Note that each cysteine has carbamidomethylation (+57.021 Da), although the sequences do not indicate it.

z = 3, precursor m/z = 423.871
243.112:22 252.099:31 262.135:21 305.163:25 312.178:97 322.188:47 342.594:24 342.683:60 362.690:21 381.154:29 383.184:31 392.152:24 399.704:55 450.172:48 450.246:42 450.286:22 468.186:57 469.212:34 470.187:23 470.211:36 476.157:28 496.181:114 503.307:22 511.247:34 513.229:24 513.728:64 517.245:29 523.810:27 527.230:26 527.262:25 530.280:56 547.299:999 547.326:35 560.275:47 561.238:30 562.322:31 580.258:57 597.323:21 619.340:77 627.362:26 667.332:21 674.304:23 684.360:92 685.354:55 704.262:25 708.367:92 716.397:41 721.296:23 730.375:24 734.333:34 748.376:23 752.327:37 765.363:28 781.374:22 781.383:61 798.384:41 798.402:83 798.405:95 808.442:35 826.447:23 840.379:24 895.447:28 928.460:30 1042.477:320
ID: GGIDENHPQFR
Match confidence: 0.99
Share of listed intensity explained: 51%
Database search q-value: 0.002
Neutral mass: 1268.591 Da
Order not shown by the fragments: G1-I3, D4-E5, F10-R11
Marked peaks: y(2)-NH3 at 305.16; y(2) at 322.19; y(5)++ at 342.68; int(ENH) at 381.15; y(6)++ at 399.70; y(3) at 450.25; int(DENH) at 496.18; y(8)-NH3++ at 513.23; y(4) at 547.30; y(5)-NH3 at 667.33; y(5) at 684.36; y(6)-NH3 at 781.37; y(6) at 798.40; y(8) at 1042.48

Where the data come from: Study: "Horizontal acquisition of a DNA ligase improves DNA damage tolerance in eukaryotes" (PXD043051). organism=Adineta vaga. Sample conditions: material: whole animal soluble protein extract. Digested with trypsin. Recorded on timsTOF Pro.